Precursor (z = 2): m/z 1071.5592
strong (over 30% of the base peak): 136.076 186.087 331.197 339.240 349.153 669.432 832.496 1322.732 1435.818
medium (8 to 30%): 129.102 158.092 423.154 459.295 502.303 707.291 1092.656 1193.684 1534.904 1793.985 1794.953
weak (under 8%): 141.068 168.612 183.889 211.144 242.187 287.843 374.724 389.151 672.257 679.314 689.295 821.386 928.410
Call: NAYGSDVIETFIYPLKPSK
Estimated probability: 99%
Modified residues: none
Formula: C100H152N22O30
Calculated mass: 2141.1045 Da
Mass error: -0.3 ppm
Backbone bonds with an ion: 11 of 18
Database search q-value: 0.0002
Neutral mass: 2141.104 Da
Order taken from the database: N1-A2, G4-D6, F11-I12, P14-L15, P17-K19
Fragment assignments:
ion	m/z
y(6)	669.432
y(3)	331.197
y(11)	1322.732
y(7)	832.496
y(12)	1435.818
internal PLK	339.240
b(3)	349.153
imm. Y	136.076
b(2)	186.087
internal YPLK	502.303
y(10)	1193.684
a(2)	158.092
y(4)	459.295
y(1)-H2O	129.102
internal YGSD	423.154
y(13)	1534.904
y(9)	1092.656
y(16)	1793.985
b(7)	707.291
internal PL	211.144
b(7)-H2O	689.295
internal LK	242.187
b(4)-NH3	389.151

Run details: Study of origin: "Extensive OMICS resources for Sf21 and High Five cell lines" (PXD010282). Species in the dataset: Spodoptera frugiperda and Trichoplusia ni. The sample: strain: High Five; material: cells; extract: tryptic peptides, high pH reversed-phase prefractionated; method: MaxQuant Andromeda peak list, HCD FTMS. The digest was prepared with trypsin. Fragment m/z values are singly charged equivalents where a charge could be assigned, and as recorded otherwise.